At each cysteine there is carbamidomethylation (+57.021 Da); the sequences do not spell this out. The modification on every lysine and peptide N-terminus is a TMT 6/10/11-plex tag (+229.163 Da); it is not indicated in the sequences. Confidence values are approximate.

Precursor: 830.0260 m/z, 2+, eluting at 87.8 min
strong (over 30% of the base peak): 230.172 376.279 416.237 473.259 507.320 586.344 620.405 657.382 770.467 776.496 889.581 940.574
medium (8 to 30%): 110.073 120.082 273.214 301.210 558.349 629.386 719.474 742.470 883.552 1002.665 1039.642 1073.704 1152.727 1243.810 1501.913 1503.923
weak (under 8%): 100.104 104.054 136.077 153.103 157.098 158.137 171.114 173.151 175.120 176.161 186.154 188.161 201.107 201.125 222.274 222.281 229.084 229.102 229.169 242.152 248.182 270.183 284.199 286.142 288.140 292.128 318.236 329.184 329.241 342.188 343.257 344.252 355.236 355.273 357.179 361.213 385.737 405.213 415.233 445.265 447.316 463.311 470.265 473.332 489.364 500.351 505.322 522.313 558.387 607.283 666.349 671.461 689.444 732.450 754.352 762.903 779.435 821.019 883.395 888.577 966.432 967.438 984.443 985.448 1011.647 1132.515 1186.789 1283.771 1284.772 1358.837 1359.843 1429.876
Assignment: ADGLAILGVLMK
Confidence in the match: very likely
Modified residues: only the fixed ones
Formula: C70[13C]8H137N15[15N]2O19S
Theoretical neutral mass: 1658.0206 Da
Precursor mass error: +10.1 ppm
Share of listed intensity explained: 80%
Bond coverage: 11 of 11
Residues whose order the peaks leave open: none
Peak identities:
230.172 → cleaved tag
657.382 → b5
416.237 → b2
376.279 → y1
770.467 → b6
586.344 → b4
776.496 → y5
889.581 → y6
507.320 → y2
940.574 → b8
620.405 → y3
473.259 → b3
558.349 → a4
883.552 → b7
1039.642 → b9
301.210 → b1
1073.704 → y8
273.214 → a1
1002.665 → y7
742.470 → a6
1152.727 → b10
629.386 → a5
719.474 → y4
1243.810 → y10
1011.647 → a9
357.179 → int DGLA
104.054 → M immonium
242.152 → int GLA
355.236 → int GLAI
286.142 → int DGL
270.183 → int LGV
1359.843 → y11 M+1
1358.837 → y11
1284.772 → b11 M+1
1283.771 → b11
171.114 → int GL
284.199 → int ILG
157.098 → int GV
821.019 → precursor-18(2+)
1186.789 → y9
445.265 → a3

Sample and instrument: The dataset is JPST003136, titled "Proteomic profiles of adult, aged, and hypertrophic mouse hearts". Taxon: Mus musculus. Experimental condition: strain: C57BL/6J; material: heart left ventricle. Digest: trypsin. Recorded with HCD fragmentation (instrument: Q Exactive).